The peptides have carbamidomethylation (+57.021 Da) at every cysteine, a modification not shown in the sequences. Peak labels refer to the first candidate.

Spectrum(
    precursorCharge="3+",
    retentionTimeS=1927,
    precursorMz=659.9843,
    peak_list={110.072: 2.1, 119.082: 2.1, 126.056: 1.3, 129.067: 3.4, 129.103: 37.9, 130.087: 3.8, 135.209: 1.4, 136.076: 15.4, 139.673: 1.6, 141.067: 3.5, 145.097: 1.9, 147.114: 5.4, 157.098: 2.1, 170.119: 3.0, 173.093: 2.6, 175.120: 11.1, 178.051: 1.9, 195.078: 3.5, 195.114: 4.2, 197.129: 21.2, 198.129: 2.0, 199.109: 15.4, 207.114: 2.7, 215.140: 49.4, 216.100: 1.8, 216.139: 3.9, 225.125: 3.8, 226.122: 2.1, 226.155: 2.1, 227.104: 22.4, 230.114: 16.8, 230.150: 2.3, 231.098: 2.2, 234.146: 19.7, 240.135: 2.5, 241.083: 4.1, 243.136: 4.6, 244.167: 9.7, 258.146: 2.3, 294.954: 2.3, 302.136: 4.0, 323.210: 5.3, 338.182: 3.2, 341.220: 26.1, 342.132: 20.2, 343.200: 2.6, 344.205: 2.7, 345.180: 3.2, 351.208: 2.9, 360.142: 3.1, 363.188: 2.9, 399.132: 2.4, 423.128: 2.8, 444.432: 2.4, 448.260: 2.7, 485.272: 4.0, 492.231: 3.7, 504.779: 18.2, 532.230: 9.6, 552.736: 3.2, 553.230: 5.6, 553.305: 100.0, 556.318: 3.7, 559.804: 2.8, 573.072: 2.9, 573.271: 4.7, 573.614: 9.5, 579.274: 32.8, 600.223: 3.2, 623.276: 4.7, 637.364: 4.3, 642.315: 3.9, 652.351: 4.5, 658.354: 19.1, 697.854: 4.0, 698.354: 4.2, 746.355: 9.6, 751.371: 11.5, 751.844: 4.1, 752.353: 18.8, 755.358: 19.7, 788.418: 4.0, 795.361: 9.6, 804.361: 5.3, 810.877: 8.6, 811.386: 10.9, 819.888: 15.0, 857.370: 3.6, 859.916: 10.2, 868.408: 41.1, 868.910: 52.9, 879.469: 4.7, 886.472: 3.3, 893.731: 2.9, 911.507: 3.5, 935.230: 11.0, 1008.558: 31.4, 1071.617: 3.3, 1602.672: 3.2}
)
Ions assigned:
147.114  y1+ +K
234.146  y2+ +S
363.188  y3+ +E
492.231  y4+ +E
623.276  y5+ +M
751.371  y6+ +K
879.469  y7+ +K
697.854  y11++
755.358  y12++ +D
819.888  y13++ +E
868.408  y14++ +P
579.274  y14+++
243.136  b2+ +EL
129.103  y1-H2O+
130.087  y1-NH3+
216.139  y2-H2O+
345.180  y3-H2O+
173.093  y3-H2O++
559.804  y9-H2O++
746.355  y12-H2O++
810.877  y13-H2O++
811.386  y13-NH3++
859.916  y14-NH3++
225.125  b2-H2O+
215.140  a2+
342.132  internal PED
600.223  internal PEDEE
698.354  y11++ iso1
868.910  y14++ iso1
Suggested sequence: ELPEDEEEKKKMEESK (99%)
Formula: C82H136N20O34S
Error: +3.1 ppm
Backbone bonds with an ion: 11 of 15

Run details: This sample is of Homo sapiens origin. Note that fragmentation was by HCD.